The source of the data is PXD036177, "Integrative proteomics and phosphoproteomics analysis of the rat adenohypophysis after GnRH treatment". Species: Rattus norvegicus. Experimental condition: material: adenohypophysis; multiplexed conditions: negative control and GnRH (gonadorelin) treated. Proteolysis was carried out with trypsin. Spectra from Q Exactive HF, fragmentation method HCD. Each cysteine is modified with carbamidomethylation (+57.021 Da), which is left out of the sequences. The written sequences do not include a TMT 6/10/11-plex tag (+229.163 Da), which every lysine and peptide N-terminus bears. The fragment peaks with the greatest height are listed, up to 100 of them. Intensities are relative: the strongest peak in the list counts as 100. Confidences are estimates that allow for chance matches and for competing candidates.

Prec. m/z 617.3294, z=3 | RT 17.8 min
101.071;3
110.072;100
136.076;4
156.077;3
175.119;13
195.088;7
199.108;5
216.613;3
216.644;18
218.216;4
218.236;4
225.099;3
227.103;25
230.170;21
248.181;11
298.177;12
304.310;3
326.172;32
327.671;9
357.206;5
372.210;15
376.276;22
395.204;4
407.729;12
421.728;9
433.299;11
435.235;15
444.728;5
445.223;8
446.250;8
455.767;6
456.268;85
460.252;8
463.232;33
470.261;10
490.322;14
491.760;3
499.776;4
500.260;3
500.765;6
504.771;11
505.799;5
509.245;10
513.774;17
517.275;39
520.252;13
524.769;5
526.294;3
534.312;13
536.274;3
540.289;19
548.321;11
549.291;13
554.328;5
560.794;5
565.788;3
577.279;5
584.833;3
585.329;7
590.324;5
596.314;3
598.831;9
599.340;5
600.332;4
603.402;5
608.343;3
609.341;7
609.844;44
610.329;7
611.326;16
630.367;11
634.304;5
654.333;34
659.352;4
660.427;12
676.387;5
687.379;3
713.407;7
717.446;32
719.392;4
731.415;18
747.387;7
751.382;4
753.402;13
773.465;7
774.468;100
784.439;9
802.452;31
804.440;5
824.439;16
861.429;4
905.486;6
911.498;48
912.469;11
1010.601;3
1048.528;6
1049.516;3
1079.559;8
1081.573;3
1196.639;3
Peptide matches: {"TDALTAHSAVHGPTSR": "99%"}
Modified residues: only the fixed ones | Formula: C75[13C]4H129N24[15N]O26 | Explained intensity: 32% | Cleavages seen: 10 of 15 | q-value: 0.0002 | Taxon: Rattus norvegicus
Interpreted peaks: 175.119 (y1); 460.252 (y4); 654.333 (y6); 327.671 (y6^2+); 753.402 (y7); 824.439 (y8); 1048.528 (y10); 524.769 (y10^2+); 446.250 (b2); 630.367 (b4); 731.415 (b5); 802.452 (b6); 470.261 (b7^2+); 513.774 (b8^2+); 549.291 (b9^2+); 1196.639 (b10); 598.831 (b10^2+); 751.382 (y15-H2O^2+); 713.407 (b5-H2O); 784.439 (b6-H2O); 504.771 (b8-H2O^2+); 540.289 (b9-H2O^2+); 611.326 (prec-H2O^3+); 395.204 (internal-HSAV); 110.072 (Imm-H); 230.170 (intact tag)